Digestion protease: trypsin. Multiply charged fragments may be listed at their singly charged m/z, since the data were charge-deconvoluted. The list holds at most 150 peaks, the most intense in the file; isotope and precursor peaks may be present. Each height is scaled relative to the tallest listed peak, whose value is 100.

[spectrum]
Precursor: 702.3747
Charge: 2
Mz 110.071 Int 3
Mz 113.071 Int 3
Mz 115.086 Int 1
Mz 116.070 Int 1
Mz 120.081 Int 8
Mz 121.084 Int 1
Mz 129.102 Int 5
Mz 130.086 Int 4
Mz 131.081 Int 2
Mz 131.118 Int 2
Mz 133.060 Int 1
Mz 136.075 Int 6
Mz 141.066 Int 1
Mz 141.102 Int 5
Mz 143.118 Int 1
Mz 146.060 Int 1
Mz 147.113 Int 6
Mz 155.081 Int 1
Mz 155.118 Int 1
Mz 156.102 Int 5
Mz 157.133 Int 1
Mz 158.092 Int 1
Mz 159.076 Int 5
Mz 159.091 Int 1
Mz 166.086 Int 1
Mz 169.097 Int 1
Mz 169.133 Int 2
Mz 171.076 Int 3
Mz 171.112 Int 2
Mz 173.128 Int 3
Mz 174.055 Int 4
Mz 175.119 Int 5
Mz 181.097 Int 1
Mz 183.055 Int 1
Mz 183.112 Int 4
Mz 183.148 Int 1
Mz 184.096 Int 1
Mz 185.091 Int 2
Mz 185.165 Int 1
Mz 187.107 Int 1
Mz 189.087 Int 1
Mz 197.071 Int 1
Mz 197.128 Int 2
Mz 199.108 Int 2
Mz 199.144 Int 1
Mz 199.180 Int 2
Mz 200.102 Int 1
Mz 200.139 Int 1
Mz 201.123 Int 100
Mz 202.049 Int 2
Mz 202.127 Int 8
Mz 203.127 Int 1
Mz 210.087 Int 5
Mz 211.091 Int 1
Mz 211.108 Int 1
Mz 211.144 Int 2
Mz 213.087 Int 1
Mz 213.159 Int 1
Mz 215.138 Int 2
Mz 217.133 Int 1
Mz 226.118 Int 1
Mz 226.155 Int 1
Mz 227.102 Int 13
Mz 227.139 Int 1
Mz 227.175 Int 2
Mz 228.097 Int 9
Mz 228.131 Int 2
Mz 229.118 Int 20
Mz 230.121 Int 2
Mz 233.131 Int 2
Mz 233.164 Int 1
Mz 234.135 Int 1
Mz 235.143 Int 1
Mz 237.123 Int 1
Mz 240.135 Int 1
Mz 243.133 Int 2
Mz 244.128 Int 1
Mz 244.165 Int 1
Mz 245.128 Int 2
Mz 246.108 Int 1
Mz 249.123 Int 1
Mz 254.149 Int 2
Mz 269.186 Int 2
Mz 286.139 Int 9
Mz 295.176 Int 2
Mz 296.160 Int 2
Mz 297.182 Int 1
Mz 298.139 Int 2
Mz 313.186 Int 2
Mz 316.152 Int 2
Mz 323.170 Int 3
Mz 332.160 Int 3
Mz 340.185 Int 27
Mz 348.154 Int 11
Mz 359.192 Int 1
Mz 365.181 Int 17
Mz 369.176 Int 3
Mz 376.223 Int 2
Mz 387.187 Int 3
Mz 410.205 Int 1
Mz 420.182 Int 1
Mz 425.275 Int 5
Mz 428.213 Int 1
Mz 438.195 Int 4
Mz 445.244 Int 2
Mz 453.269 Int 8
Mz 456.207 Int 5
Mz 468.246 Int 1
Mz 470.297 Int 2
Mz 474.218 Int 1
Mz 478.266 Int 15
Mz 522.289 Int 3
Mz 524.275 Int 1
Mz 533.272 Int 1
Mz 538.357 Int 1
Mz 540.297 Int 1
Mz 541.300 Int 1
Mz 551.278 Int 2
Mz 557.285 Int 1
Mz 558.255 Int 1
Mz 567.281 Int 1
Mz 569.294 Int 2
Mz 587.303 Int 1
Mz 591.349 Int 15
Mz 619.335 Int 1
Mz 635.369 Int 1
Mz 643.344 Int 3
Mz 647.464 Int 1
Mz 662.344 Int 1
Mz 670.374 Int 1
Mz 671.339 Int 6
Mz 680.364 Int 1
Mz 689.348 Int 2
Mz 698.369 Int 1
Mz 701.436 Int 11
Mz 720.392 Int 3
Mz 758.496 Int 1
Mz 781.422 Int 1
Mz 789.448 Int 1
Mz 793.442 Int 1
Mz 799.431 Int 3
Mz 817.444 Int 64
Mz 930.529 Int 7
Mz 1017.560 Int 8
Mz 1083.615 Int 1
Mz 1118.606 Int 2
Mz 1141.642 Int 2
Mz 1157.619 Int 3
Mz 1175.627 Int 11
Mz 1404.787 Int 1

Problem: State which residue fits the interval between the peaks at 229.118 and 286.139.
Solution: Observed 57.021, residue mass 57.021, matched to glycine (G).

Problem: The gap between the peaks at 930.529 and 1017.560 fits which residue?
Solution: The two peaks differ by 87.031; this matches serine (S), residue mass 87.032.

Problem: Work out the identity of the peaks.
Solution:
- y1-H2O, 129.10
- y1-NH3, 130.09
- internal-GT-CO, 131.08
- internal-GT-H2O, 141.07
- internal-IG-CO, 143.12
- y1, 147.11
- internal-GT, 159.08
- immonium W, 159.09
- internal-TS-H2O, 171.08
- internal-IG, 171.11
- internal-LP-CO, 183.15
- internal-TS, 189.09
- internal-PE-CO, 199.11
- internal-LL-CO, 199.18
- a2, 201.12
- a2 M+1, 202.13
- b2-H2O, 211.11
- internal-LP, 211.14
- internal-EL-CO, 215.14
- internal-PE, 227.10
- internal-LL, 227.18
- internal-GTS-H2O, 228.10
- b2, 229.12
- b2 M+1, 230.12
- internal-EL, 243.13
- internal-GTS, 246.11
- b3, 286.14
- internal-LW(+31.99), 332.16
- internal-LPE, 340.19
- y2-NH3, 348.15
- a4, 359.19
- y2, 365.18
- b4-H2O, 369.18
- b4, 387.19
- internal-LLW(+31.99), 445.24
- internal-LPEL, 453.27
- b5-H2O, 456.21
- b5, 474.22
- y3, 478.27
- b6-H2O, 569.29
- b6, 587.30
- y4, 591.35
- internal-PELLW(+31.99), 671.34
- y5, 720.39
- y6-H2O, 799.43
- y6, 817.44
- y7, 930.53
- y8, 1017.56
- y9, 1118.61
- y10-H2O, 1157.62
- y10, 1175.63

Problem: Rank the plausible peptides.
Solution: DIGTSLPELLW(+31.99)K, 0.90

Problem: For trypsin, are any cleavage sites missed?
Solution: No missed sites.

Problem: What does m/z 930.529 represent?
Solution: mz=930.529; ion=y7; description=the last 7 residues (LPELLWK), charge 1+

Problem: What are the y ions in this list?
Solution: y1, y2, y3, y4, y5, y6, y7, y8, y9 and y10.

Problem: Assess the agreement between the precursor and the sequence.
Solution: Calc. m/z 702.3745, error +0.3 ppm.